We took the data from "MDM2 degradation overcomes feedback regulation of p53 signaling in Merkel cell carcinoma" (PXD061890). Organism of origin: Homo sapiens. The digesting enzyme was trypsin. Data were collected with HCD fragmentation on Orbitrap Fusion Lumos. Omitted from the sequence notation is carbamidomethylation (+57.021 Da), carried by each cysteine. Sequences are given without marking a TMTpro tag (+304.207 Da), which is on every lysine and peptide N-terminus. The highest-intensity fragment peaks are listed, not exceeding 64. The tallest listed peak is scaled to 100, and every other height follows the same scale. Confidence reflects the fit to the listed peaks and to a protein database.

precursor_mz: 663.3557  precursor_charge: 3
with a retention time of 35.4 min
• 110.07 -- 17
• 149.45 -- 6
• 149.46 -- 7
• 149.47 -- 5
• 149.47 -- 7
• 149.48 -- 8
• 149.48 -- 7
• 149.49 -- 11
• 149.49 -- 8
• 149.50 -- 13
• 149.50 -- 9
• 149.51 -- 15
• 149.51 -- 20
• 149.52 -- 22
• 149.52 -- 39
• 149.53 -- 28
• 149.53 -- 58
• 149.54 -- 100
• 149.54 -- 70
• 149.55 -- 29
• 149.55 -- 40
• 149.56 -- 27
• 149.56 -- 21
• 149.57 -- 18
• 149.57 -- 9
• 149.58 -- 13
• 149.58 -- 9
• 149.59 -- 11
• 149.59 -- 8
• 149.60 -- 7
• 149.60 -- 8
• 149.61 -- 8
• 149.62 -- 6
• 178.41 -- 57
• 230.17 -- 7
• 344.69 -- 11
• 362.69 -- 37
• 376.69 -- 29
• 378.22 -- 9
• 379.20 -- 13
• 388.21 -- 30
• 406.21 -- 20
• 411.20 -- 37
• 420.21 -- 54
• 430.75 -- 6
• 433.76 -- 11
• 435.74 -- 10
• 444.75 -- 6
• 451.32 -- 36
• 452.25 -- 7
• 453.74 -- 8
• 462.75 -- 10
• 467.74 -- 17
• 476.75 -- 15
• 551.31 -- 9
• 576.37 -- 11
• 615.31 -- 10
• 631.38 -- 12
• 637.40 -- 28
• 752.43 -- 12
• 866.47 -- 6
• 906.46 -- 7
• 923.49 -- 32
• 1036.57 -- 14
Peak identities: 451.32 y1 +K, 637.40 y2 +W, 752.43 y3 +D, 866.47 y4 +N, 923.49 y5 +G, 1036.57 y6 +L, 452.25 b1 +M[Oxidation], 615.31 b2 +Y, 376.69 b3^2 +H, 420.21 b4^2 +S, 476.75 b5^2 +L, 906.46 y5-17, 551.31 b2-64, 411.20 b4-18^2, 467.74 b5-18^2, 110.07 H immonium
Likeliest peptide: M[Oxidation]YHSLLGNDWK [very strong]
Mods: oxidation on M1
Molecular formula: C78[13C]14H140N18[15N]4O24S
Precursor error: -1.5 ppm
Share of listed intensity explained: 27%
Source protein: Transcription termination factor 1 (TTF1, Q15361)
Protein's organism: Homo sapiens
Order not fixed by the main ion series: none